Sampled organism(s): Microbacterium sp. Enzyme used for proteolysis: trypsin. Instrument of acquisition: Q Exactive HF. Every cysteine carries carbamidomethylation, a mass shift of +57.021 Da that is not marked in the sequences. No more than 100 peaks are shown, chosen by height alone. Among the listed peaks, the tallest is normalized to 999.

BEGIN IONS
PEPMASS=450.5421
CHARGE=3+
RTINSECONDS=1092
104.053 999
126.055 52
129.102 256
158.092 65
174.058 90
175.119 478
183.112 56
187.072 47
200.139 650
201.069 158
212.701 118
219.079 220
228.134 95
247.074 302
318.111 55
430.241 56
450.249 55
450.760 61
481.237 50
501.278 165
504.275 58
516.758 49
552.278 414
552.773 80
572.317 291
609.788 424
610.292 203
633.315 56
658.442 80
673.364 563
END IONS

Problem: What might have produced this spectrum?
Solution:
1. MDAAGRDEVTER: 99%

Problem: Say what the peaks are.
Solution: 175.119 [y1], 504.275 [y4], 633.315 [y5], 481.237 [y8^2+], 516.758 [y9^2+], 552.278 [y10^2+], 609.788 [y11^2+], 247.074 [b2], 318.111 [b3], 158.092 [y1-NH3], 219.079 [a2], 187.072 [internal DA], 104.053 [M immonium], 610.292 [y11^2+ iso1]

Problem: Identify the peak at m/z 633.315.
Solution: m/z 633.315: y5, the last 5 residues (EVTER), charge 1+.

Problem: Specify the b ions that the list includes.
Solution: b2 and b3.

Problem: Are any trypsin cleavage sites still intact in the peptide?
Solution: The enzyme failed to cut after R6, giving a count of 1.

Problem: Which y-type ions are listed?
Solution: y1, y4, y5, y8, y9, y10 and y11.